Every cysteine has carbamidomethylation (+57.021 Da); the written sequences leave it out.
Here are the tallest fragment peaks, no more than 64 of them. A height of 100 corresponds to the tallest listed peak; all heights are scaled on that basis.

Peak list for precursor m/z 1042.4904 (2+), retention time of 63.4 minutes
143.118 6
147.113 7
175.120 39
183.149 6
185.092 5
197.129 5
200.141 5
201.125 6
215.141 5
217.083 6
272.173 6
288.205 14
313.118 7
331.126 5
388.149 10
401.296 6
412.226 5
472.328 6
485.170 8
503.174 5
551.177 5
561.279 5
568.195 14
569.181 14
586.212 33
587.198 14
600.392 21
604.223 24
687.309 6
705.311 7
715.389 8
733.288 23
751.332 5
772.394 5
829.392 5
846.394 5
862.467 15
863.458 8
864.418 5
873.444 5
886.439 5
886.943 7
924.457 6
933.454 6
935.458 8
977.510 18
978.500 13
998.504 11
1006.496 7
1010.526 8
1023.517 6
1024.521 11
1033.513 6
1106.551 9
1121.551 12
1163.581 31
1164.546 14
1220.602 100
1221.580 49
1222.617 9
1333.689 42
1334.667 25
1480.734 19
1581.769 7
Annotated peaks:
* 175.120 = y1
* 217.083 = b2
* 288.205 = y2
* 313.118 = b3-H2O
* 331.126 = b3
* 388.149 = b4
* 472.328 = y4
* 485.170 = b5-H2O
* 503.174 = b5
* 586.212 = b6-H2O
* 587.198 = b6-NH3
* 600.392 = y5
* 604.223 = b6
* 733.288 = b7-H2O
* 862.467 = y7
* 977.510 = y8
* 1106.551 = y9
* 1163.581 = y10
* 1220.602 = y11
* 1333.689 = y12
* 1480.734 = y13
* 1581.769 = y14
Likeliest peptide: (fo)-STNGDTFLGGEDFDQALLR, probability 80%; else S(fo)TNGDTFLGGEDFDQALLR, probability 5%
From protein: Stress-70 protein, mitochondrial (HSPA9, P38646); Position in protein: 266-284; Measured neutral mass: 2082.966 Da

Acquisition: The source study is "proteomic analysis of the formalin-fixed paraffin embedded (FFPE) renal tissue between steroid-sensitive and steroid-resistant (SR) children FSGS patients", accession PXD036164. The sample originates from Homo sapiens. Pediatric focal segmental glomerulosclerosis patients were compared by steroid response to find proteins and pathways linked to steroid resistance. Formalin-fixed paraffin-embedded renal biopsies from steroid-sensitive and steroid-resistant patients were profiled by label-free LC-MS/MS proteomics. Experimental condition: material: kidney biopsy, formalin-fixed paraffin-embedded; clinical group: focal segmental glomerulosclerosis (children). Digested with trypsin. Mass spectrometer: Q Exactive HF. Fragmentation method: HCD.